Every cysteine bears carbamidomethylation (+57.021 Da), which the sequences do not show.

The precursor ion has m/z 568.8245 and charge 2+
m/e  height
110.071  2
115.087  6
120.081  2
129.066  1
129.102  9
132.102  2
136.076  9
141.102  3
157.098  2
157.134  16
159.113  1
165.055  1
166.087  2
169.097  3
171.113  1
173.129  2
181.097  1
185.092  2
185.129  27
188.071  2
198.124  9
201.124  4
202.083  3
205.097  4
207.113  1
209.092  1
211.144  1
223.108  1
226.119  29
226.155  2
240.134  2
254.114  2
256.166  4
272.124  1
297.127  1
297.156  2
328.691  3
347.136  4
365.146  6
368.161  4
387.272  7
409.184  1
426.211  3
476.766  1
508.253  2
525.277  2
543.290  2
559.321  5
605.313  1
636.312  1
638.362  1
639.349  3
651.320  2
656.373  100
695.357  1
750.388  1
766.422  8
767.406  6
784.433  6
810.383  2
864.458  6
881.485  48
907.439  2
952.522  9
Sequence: ALAPQPGDRVL
Estimated probability: 99%
Competing matches: none found
Modified residues: none
Formula: C50H85N15O15
Mass error: -0.4 ppm
Bonds covered: 7 of 10
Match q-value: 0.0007
Source protein: 26S rRNA (cytosine-C(5))-methyltransferase nsun-1 (nsun-1, Q9TYV5)
Position in protein: 300-310
Organism: Caenorhabditis elegans
Measured neutral mass: 1135.634 Da
Cleavage: one end was not made by the enzyme
Residues whose order the peaks leave open: A1-L2, G7-D8, R9-V10
Identified fragments: 132.102: y1 | 141.102: internal AP-28 | 157.134: a2 | 169.097: internal AP | 185.129: b2 | 198.124: internal PQ-28 | 226.119: internal PQ | 256.166: b3 | 297.156: internal APQ | 328.691: y6^2 | 387.272: y3 | 426.211: internal PGDR | 476.766: y9^2 | 525.277: internal PGDRV | 559.321: y5 | 638.362: y6-18 | 639.349: y6-17 | 651.320: internal PQPGDR | 656.373: y6 | 766.422: y7-18 | 767.406: y7-17 | 784.433: y7 | 864.458: y8-17 | 881.485: y8 | 952.522: y9

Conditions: This sample is of Caenorhabditis elegans origin. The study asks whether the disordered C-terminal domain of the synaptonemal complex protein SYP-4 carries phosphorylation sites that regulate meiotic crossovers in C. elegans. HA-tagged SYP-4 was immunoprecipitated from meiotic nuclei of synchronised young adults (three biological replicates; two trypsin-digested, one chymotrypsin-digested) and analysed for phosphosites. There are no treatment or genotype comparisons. Digestion protease: chymotrypsin.